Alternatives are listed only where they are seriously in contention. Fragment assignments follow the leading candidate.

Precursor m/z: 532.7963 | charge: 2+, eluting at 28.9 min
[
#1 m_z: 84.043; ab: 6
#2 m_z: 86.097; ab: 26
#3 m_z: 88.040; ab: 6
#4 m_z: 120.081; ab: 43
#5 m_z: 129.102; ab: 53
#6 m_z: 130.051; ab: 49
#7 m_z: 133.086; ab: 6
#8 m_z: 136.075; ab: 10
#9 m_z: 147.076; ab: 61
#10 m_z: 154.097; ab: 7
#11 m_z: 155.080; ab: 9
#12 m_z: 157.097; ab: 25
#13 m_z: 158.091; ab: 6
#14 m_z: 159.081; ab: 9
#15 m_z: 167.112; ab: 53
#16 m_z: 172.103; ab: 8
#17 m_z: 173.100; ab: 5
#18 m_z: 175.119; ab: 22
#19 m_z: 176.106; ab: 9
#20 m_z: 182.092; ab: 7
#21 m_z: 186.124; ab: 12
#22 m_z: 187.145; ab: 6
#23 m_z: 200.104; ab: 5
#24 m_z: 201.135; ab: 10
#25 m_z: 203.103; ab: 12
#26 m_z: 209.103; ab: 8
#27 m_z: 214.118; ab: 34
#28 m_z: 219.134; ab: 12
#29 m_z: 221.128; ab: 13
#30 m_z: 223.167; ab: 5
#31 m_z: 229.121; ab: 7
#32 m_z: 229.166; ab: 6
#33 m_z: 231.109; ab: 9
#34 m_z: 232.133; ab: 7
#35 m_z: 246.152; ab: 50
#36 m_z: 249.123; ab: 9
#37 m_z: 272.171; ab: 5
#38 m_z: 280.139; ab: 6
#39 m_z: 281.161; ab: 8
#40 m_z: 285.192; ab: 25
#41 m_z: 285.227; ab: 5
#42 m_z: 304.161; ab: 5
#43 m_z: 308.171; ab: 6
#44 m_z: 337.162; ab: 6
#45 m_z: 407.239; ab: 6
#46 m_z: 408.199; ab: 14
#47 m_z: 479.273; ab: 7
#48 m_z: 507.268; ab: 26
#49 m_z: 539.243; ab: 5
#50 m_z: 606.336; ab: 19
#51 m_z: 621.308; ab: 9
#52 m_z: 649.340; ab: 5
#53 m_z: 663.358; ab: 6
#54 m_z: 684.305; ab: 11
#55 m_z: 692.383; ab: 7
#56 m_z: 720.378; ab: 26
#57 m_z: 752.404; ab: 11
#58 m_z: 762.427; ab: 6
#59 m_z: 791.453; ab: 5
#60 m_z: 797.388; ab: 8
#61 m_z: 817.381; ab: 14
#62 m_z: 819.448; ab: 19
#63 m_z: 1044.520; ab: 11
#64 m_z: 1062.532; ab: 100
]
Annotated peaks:
147.076,y1
752.404,y8
157.097,b2
214.118,b3
649.340,b8
720.378,b9
819.448,b10
130.051,y1-NH3
229.121,y2-NH3
304.161,y6-NH3^2
129.102,a2
186.124,a3
692.383,a9
791.453,a10
200.104,internal GAA
280.139,internal AAH
308.171,internal HAV
337.162,internal GAAH
407.239,internal HAVV
84.043,immonium Q-NH3
Candidates, best first:
  VGGVGAAHAVVQ: secure
Molecular formula: C46H77N15O14
Monoisotopic mass: 1063.5774 Da
Explained intensity: 35%
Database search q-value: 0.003
Cleavage: one end was not made by the enzyme
Order taken from the database: V1-G2, G5-H8

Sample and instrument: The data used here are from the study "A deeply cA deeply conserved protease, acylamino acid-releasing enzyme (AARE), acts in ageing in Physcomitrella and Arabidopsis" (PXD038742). Sample conditions: organism: Physcomitrella patens. Enzyme used for proteolysis: trypsin. What were the spectra measured on? Q Exactive.